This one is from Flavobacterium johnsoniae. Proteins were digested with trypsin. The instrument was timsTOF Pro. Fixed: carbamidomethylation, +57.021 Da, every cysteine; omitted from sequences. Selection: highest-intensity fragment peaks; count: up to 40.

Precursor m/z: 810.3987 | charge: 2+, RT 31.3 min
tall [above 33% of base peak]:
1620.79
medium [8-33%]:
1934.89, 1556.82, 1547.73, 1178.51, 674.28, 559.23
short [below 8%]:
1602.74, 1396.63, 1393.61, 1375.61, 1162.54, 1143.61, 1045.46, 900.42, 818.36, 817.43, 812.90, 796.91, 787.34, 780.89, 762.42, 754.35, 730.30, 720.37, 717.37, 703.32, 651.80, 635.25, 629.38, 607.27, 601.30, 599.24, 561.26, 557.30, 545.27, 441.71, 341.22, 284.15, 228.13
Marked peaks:
559.23,y_4
787.34,y_6
900.42,y_7
1178.51,y_9
1393.61,y_11
341.22,b_3
557.30,b_5
720.37,b_6
441.71,y_7-H2O(2+)
1045.46,y_8-H2O
1375.61,y_11-H2O
703.32,b_6-NH3
Proposed peptide: IINTDYLIDDHCK [high]
Modified residues: only the fixed ones
Formula: C70H110N18O24S
Monoisotopic mass: 1618.7661 Da
Precursor mass error: +10.3 ppm
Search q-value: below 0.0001